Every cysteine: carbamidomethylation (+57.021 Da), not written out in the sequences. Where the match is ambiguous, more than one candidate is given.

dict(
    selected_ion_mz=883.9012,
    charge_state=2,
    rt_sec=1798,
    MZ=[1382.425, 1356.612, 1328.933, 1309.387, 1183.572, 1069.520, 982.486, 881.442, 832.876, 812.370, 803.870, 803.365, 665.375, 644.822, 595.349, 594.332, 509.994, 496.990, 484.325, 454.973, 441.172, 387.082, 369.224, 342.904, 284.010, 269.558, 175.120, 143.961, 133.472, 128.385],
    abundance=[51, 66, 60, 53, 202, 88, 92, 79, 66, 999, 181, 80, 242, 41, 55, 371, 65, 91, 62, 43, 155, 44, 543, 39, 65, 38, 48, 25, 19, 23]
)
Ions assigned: 175.120 (y1) | 369.224 (y3) | 594.332 (y5) | 665.375 (y6) | 881.442 (y8) | 982.486 (y9) | 1069.520 (y10) | 1183.572 (y12) | 812.370 (y17^2) | 803.365 (y17-H2O^2) | 803.870 (y17-NH3^2) | 441.172 (int. PGNGD)
Peptide call: [Acetyl]-TPGNGDGGSTSEAPQPPR
Confidence: 0.99
Mods: acetylation on the N-terminus
Formula: C71H111N23O30
Precursor mass error: +0.6 ppm
Explained intensity: 77%
Backbone bonds with an ion: 9 of 17
Protein: Mortality factor 4-like protein 2 (MORF4L2, Q15014)
Residues: 82-99
Order not fixed by the main ion series: P2-D6, S11-E12, P14-Q15

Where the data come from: This one is from Homo sapiens. Protease: trypsin. Ion dissociation was performed by HCD.